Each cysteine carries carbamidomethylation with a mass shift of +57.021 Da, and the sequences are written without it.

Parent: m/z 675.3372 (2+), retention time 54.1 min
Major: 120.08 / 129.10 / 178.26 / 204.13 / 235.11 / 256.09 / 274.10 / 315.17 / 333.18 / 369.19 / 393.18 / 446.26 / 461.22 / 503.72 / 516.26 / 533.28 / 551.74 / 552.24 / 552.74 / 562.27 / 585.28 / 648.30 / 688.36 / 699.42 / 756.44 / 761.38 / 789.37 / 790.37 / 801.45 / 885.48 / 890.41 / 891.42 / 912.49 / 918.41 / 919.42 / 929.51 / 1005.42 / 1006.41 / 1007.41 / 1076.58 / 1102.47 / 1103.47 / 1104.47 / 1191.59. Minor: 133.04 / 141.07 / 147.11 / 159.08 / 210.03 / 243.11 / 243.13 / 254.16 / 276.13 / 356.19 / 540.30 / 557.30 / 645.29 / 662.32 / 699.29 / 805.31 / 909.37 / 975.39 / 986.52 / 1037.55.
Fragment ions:
147.11,y1 +K
204.13,y2 +G
333.18,y3 +E
446.26,y4 +L
688.36,y6 +NQ
801.45,y7 +L
929.51,y8 +Q
1076.58,y9 +F
1191.59,y10 +D
159.08,b2 +GT
274.10,b3 +D
662.32,b6 +FQL
129.10,y1-H2O
315.17,y3-H2O
557.30,y5-NH3
912.49,y8-NH3
141.07,b2-H2O
256.09,b3-H2O
645.29,b6-NH3
356.19,int(QLN)
120.08,imm. F
First choice: GTDFQLNQLEGK, probability 0.99
Modified residues: none | Molecular formula: C58H92N16O21 | Precursor error: -1.8 ppm | Intensity explained: 29% | Cleavages seen: 9 of 11 | Measured neutral mass: 1348.660 Da

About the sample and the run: Species: Mus musculus. Protein cleavage by trypsin. Instrument: Orbitrap Fusion Lumos, HCD.